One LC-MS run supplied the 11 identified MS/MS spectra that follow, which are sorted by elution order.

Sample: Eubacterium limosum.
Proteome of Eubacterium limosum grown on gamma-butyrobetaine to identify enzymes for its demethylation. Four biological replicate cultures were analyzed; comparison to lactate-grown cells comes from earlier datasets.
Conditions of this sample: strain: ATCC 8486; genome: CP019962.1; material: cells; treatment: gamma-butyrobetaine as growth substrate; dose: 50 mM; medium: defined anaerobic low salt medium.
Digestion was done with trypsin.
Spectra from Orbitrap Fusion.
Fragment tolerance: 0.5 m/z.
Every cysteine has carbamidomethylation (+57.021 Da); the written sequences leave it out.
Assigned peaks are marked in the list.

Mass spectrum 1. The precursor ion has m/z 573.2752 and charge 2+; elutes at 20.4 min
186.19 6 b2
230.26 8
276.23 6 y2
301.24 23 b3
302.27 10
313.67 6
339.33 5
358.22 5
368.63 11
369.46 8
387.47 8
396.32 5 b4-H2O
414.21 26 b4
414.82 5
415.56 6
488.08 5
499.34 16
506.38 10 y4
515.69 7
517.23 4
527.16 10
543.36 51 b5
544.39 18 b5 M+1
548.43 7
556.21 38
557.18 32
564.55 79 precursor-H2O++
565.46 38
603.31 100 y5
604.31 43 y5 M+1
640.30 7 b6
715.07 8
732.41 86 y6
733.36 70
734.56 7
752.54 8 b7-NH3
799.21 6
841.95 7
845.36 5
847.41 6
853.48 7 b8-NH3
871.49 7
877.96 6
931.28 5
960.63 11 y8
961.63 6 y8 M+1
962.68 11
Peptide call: ANDIEPETTR
Confidence: very high

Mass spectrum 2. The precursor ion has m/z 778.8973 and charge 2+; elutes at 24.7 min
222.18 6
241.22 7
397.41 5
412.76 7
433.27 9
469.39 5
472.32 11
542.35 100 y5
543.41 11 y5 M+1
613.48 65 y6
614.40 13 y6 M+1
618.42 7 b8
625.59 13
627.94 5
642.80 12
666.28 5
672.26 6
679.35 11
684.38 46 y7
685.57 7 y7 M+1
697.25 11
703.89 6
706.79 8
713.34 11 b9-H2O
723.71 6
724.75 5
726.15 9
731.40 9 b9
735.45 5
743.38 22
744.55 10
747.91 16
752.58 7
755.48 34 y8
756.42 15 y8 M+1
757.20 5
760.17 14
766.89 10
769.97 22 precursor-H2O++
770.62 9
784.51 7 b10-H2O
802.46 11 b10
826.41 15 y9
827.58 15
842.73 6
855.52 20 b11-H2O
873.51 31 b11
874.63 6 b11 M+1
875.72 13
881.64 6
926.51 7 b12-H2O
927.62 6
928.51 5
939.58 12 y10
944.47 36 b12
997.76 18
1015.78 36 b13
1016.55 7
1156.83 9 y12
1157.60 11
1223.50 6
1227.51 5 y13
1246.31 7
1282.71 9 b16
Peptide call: GGGASACGLAAAAPAVQK
Confidence: very high

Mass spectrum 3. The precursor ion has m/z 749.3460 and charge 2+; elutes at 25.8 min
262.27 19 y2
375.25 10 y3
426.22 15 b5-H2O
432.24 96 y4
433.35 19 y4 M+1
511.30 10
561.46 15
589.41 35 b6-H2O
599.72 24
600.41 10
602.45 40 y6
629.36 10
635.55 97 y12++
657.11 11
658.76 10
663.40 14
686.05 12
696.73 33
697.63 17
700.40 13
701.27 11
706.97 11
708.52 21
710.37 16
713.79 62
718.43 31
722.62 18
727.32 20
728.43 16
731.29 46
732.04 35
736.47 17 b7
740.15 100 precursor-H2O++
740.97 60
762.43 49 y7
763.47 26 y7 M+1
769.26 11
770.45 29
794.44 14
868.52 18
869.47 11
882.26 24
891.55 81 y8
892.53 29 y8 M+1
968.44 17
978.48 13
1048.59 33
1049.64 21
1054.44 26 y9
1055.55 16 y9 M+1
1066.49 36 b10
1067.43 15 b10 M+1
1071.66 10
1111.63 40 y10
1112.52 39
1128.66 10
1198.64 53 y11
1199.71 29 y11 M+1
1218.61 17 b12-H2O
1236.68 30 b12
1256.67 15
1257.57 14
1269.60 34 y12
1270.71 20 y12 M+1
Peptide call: EVASGYECGIGIDK
Confidence: very high

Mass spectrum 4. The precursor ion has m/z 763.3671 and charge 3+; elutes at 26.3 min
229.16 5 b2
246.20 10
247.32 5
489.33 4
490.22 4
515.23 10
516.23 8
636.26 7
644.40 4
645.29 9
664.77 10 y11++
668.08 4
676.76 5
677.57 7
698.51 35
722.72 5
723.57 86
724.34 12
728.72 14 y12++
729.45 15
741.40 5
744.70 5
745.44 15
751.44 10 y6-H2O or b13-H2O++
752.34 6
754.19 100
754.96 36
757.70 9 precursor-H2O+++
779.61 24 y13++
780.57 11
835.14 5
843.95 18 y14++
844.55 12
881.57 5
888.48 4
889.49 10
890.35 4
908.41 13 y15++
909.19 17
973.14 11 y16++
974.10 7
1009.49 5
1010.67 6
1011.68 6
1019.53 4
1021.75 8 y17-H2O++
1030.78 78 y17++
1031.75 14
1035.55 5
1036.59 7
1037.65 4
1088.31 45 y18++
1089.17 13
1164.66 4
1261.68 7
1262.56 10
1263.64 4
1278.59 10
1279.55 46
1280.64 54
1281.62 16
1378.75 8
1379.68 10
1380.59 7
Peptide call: IDDEEETETETQVVERPLR
Confidence: high

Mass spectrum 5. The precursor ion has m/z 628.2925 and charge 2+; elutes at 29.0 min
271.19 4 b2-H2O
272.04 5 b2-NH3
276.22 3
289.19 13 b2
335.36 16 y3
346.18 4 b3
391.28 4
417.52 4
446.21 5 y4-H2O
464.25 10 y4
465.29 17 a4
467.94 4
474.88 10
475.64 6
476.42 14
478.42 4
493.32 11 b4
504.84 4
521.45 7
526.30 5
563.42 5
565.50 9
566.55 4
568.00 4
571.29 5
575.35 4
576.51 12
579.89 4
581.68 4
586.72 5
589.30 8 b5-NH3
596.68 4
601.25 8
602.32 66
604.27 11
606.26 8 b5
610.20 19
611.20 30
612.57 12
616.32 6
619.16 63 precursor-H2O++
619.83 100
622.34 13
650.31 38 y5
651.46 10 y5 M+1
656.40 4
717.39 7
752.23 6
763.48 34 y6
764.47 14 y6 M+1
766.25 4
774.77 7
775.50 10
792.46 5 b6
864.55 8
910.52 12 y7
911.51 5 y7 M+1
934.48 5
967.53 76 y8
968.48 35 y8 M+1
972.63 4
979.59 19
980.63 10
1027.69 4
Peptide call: CQGFIWESTK
Confidence: very high

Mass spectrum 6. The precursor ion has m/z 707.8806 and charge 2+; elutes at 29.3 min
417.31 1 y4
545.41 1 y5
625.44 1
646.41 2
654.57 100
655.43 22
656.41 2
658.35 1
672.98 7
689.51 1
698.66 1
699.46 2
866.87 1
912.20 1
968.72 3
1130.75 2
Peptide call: NGIETELIQVGNK
Confidence: high

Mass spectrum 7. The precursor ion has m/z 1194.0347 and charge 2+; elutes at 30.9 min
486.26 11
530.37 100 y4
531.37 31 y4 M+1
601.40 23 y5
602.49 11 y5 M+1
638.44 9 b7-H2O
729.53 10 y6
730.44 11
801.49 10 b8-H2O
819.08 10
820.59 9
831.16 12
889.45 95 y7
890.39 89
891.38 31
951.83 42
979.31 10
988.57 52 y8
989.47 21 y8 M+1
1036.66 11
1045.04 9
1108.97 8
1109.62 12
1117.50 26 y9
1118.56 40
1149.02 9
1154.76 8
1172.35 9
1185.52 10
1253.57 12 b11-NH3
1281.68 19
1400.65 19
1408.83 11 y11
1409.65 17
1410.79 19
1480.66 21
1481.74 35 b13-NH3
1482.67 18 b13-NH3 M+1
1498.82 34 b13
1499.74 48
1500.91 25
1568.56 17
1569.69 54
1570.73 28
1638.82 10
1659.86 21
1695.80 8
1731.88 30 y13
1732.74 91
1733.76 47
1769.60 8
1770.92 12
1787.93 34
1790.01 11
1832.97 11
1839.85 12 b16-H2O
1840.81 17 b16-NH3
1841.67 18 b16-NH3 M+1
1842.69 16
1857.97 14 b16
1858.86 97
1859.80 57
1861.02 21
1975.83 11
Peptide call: GIELGSVYCQYEVCQAPEER
Confidence: very high

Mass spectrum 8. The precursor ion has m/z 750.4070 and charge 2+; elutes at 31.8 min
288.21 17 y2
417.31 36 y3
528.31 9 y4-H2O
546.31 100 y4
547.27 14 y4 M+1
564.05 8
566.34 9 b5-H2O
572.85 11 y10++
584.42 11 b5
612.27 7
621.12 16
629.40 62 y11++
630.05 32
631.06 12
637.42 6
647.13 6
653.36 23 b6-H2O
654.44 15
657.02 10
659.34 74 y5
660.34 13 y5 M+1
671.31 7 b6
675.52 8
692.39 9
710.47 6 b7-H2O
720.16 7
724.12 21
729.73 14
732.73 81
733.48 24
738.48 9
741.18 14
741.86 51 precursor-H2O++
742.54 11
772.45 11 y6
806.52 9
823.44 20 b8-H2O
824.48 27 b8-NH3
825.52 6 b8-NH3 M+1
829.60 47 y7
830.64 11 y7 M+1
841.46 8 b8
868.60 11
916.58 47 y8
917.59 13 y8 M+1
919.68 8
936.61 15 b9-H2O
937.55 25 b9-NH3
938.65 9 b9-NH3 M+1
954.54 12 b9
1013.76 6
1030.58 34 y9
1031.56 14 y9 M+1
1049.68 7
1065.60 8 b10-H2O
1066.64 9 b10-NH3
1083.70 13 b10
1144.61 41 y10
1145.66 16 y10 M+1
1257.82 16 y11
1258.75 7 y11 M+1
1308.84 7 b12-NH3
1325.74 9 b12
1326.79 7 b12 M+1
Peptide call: EILNNSGLIEELR
Confidence: very high

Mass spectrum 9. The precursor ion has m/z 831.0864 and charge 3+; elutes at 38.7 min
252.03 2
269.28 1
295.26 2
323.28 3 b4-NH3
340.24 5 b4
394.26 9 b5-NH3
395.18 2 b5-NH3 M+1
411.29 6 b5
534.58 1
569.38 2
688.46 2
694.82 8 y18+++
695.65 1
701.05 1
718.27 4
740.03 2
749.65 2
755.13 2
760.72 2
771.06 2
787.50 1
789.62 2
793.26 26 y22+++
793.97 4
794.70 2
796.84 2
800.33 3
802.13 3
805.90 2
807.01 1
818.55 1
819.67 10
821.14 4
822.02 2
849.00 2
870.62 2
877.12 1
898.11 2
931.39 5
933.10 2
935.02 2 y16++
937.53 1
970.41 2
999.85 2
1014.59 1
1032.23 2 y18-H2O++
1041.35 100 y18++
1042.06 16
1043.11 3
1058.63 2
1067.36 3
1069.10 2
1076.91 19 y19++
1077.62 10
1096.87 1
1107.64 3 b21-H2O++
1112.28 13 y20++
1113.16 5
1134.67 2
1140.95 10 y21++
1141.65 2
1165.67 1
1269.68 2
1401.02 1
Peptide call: NPGAAPDLQNLMSDLHETVEVLK
Confidence: high

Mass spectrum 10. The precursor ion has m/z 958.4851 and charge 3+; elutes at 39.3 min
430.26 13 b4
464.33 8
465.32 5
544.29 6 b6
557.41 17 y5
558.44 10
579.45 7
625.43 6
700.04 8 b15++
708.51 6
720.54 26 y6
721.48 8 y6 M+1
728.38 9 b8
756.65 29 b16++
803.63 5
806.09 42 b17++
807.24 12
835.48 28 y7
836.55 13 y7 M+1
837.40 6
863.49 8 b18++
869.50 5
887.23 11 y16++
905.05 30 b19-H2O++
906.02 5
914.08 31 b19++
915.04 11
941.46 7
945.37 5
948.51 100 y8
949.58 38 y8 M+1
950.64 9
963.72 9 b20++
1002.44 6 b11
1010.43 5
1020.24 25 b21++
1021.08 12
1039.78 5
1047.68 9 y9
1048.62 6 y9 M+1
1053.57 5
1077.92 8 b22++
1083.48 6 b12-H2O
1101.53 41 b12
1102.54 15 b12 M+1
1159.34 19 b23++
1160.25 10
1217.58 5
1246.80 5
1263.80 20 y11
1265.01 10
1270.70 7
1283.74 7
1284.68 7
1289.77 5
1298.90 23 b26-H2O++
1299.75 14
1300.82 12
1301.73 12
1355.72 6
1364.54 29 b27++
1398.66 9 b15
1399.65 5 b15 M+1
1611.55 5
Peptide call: AVQMGGPSGGCVPAELVDTVIDYPSIIK
Confidence: high

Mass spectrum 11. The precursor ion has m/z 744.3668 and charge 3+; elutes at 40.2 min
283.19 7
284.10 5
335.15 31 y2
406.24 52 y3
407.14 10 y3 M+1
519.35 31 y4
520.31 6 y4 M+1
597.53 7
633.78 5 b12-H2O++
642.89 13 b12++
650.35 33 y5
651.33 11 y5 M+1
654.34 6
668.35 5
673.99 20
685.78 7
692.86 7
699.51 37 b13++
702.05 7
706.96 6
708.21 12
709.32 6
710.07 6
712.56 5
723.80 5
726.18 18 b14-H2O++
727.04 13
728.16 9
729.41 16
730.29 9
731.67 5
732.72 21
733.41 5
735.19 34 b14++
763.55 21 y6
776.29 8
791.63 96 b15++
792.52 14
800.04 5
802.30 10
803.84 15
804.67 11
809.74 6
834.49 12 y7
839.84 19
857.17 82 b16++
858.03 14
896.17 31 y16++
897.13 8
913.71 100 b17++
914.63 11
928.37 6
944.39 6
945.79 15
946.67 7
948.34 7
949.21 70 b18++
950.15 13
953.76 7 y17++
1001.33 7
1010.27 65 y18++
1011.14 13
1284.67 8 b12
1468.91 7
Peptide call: VIIDCDPGIDDALAIMLACR
Confidence: very high